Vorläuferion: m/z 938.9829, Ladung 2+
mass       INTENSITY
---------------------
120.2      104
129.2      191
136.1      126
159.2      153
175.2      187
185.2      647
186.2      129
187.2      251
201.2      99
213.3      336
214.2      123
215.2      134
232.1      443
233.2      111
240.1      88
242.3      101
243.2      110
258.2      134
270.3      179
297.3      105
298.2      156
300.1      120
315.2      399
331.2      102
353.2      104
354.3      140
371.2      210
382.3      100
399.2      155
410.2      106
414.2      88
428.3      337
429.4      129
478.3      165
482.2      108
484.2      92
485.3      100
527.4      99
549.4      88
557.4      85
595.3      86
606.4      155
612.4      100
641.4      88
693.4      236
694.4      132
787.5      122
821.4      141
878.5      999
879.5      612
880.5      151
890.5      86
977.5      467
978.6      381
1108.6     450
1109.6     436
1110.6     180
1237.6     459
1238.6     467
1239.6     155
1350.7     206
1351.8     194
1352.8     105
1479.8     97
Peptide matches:
* VIGEQLEMVGQSGAFVGR: 99%
Molecular formula: C81H133N23O26S
Error: -0.0 ppm
Share of listed intensity explained: 54%
Bonds covered: 16 of 17
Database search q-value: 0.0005
Measured neutral mass: 1875.951 Da
Peaks accounted for: 175.2 y1; 232.1 y2; 331.2 y3; 478.3 y4; 549.4 y5; 606.4 y6; 693.4 y7; 821.4 y8; 878.5 y9; 977.5 y10; 1108.6 y11; 1237.6 y12; 1350.7 y13; 213.3 b2; 270.3 b3; 399.2 b4; 527.4 b5; 215.2 y2-NH3; 185.2 a2; 242.3 a3; 371.2 a4; 612.4 a6; 120.2 imm. F; 694.4 y7 iso1; 879.5 y9 iso1; 1351.8 y13 iso1

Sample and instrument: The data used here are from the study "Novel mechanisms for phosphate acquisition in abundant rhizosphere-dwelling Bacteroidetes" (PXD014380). The specimen is from Flavobacterium sp. 316. Sample details: strain: DSM2064 (UW101); treatment: phosphate replete; dose: 1.4 mM KH2PO4; medium: Minimal A medium with glucose. The proteins underwent trypsin digestion. The mass spectrometer used for acquisition was Orbitrap Fusion ETD. Low-resolution MS/MS; allow 0.5 m/z on fragment masses.